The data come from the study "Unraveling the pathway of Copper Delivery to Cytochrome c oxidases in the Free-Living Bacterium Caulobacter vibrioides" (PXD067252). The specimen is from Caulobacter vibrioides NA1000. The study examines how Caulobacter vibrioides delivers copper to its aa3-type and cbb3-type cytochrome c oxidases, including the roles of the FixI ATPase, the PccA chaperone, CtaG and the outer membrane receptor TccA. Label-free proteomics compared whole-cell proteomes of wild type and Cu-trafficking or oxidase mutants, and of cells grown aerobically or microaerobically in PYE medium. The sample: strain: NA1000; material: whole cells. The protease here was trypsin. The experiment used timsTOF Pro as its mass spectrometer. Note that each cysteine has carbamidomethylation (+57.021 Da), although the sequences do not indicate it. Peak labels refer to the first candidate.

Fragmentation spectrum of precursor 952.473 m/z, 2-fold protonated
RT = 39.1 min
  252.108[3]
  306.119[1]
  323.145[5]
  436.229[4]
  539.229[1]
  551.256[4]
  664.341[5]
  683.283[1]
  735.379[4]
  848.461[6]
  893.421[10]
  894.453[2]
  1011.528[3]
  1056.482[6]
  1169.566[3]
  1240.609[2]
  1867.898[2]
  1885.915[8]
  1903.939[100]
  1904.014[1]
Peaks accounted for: 539.229 [y4], 683.283 [y6 +GS], 893.421 [y8 +PL], 1056.482 [y9 +Y], 1169.566 [y10 +L], 1240.609 [y11 +A], 252.108 [b2 +NH], 323.145 [b3 +A], 436.229 [b4 +I], 551.256 [b5 +D], 664.341 [b6 +L], 735.379 [b7 +A], 848.461 [b8 +L], 1011.528 [b9 +Y], 306.119 [b3-NH3], 1903.939 [precursor]
Proposed sequence: NHAIDLALYPLGSCTMK (0.99)
Formula: C83H134N22O25S2; Monoisotopic mass: 1902.9332 Da; Matched intensity: 93%; Bond coverage: 10 of 16; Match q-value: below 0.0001; Protein: Probable glycine dehydrogenase (decarboxylating) subunit 2 (gcvPB, Q9A354); Precursor neutral mass: 1902.931 Da; Order not fixed by the main ion series: N1-H2, P10-L11, G12-S13, C14-K17